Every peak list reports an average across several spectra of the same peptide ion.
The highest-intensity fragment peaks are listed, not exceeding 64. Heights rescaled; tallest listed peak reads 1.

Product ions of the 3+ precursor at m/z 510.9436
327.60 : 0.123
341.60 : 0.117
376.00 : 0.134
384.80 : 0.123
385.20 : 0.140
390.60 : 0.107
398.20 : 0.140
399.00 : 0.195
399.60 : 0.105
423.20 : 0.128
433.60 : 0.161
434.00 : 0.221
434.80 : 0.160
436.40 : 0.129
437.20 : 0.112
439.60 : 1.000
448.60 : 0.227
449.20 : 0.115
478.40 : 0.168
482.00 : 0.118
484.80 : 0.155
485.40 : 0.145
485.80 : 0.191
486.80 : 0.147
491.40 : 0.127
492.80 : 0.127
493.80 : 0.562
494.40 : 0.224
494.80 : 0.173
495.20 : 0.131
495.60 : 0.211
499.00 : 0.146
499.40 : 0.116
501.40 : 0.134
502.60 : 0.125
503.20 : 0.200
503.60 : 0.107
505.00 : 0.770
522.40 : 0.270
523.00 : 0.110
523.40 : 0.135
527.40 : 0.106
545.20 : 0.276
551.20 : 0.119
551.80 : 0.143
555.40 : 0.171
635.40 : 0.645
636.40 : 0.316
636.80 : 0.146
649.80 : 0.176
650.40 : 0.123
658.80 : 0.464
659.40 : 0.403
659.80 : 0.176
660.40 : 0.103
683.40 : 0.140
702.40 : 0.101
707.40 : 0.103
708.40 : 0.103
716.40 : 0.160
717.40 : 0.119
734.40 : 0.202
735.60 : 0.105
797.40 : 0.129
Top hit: VDSKDDHVIVYLK (confidence 99%)
Mods: none; Formula: C69H111N17O22; Monoisotopic mass: 1529.8090 Da; Share of listed intensity explained: 29%; Bond coverage: 7 of 12
Peak labels:
y(3): 423.20
y(5): 635.40
y(6): 734.40
y(7)++: 436.40
y(8)++: 493.80
y(11)++: 658.80
y(12)++: 716.40
b(5): 545.20
y(11)+++ or b(8)-H2O++: 439.60
y(6) M+1: 735.60

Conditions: Sample species: Danio rerio. Tandem mass spectra were obtained by CID. Low-resolution MS/MS; allow 0.5 m/z on fragment masses.